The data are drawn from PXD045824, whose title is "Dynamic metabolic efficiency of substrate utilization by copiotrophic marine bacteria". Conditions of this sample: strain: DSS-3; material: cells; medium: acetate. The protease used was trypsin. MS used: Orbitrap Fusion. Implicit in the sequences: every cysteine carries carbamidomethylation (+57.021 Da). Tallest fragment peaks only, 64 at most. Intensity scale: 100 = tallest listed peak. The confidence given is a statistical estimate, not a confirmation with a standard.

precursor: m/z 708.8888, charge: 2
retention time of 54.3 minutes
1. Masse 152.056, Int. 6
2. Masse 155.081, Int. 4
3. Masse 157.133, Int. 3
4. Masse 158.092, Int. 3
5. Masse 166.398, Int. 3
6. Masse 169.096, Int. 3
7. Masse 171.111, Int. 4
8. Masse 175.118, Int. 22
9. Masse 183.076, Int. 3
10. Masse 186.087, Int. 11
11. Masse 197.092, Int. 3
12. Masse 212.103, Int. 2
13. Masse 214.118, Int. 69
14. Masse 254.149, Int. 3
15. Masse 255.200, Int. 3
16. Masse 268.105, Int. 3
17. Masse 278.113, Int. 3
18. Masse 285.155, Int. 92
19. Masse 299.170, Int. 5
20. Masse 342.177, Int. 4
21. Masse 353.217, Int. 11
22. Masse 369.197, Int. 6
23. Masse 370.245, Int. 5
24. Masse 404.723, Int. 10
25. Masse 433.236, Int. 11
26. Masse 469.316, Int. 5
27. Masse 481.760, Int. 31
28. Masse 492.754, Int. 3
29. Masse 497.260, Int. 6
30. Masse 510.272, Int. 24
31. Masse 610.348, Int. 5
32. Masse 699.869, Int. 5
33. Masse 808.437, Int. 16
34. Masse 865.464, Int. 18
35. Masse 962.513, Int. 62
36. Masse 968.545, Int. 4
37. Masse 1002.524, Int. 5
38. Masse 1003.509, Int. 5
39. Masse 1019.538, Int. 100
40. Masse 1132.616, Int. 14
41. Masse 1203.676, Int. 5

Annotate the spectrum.
* 175.118 = y(1)
* 369.197 = y(3)
* 497.260 = y(4)
* 610.348 = y(5)
* 808.437 = y(7)
* 404.723 = y(7)^2
* 865.464 = y(8)
* 433.236 = y(8)^2
* 962.513 = y(9)
* 481.760 = y(9)^2
* 1019.538 = y(10)
* 510.272 = y(10)^2
* 1132.616 = y(11)
* 1203.676 = y(12)
* 214.118 = b(2)
* 285.155 = b(3)
* 158.092 = y(1)-17
* 1002.524 = y(10)-17
* 197.092 = b(2)-17
* 155.081 = internal GP
* 171.111 = internal IG
* 186.087 = internal NA
* 212.103 = internal GPG
* 299.170 = internal NAI

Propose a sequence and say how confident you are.
1. VNAIGPGPTLQGHR | secure

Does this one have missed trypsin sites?
None were missed.